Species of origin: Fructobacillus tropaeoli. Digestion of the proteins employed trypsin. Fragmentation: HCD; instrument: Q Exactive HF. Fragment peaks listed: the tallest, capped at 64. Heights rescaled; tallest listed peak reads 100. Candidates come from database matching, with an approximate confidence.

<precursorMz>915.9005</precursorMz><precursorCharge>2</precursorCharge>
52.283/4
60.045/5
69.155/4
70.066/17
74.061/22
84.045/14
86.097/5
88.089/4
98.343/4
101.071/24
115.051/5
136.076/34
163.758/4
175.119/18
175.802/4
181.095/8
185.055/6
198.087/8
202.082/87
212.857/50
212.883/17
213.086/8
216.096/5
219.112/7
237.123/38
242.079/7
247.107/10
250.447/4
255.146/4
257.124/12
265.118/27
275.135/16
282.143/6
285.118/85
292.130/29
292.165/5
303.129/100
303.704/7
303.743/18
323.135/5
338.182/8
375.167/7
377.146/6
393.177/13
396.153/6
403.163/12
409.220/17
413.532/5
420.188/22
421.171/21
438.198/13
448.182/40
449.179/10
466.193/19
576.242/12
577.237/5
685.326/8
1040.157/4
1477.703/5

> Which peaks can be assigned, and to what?
60.045 a1; 70.066 Imm-P; 74.061 Imm-T; 84.045 Imm-E-H2O; 101.071 Imm-Q; 136.076 Imm-Y; 175.119 y1; 185.055 b2-NH3; 198.087 int(NT-H2O); 202.082 b2; 213.086 int(PD); 216.096 int(NT); 237.123 int(TY-CO); 247.107 int(TY-H2O); 265.118 int(TY); 275.135 a3; 285.118 b3-H2O; 292.130 int(YQ); 303.129 b3; 338.182 y2; 375.167 int(TYQ-H2O); 393.177 int(TYQ); 409.220 y3; 438.198 a4; 448.182 b4-H2O; 466.193 b4; 576.242 b5-H2O; 685.326 y5

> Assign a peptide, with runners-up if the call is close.
SNTYQPDPENFEAYR (firm, 99%)

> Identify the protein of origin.
Sugar (Pentulose or hexulose) kinase (XylB) (R53137_KAKDMLNK_01272, A0ABN9YWZ1), residues 469 to 483; the same sequence is also encoded elsewhere (other genes: 1).

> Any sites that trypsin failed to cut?
Missed sites: 0.